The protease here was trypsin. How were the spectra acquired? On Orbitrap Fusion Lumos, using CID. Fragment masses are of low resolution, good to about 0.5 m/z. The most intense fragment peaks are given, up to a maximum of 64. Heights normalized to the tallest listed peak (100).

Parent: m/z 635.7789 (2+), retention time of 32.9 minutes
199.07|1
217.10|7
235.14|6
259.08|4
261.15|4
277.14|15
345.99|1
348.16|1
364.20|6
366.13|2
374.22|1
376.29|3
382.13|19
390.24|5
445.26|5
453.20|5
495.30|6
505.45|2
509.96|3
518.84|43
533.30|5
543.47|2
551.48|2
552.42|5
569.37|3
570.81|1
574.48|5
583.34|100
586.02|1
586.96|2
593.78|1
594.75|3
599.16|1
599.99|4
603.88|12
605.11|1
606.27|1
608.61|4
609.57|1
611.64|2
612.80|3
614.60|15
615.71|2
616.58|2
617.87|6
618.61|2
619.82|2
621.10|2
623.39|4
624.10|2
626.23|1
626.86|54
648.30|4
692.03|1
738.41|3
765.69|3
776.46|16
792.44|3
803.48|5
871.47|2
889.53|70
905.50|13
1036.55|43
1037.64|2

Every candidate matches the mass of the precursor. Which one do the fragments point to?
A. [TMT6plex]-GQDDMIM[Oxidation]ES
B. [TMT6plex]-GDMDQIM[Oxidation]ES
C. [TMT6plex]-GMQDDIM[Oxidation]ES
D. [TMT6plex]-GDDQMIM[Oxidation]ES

B, peptide [TMT6plex]-GDMDQIM[Oxidation]ES.

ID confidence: 99%
Assignments: 889.53 b6 | 626.86 parent-H2O^2 | 1036.55 b7 | 382.13 y3 | 776.46 b5 | 217.10 y2-H2O | 364.20 y3-H2O | 495.30 y4 | 235.14 y2 | 533.30 b3 | 648.30 b4 | 623.39 y5 | 738.41 y6 | 505.45 a3 | 1037.64 b7+i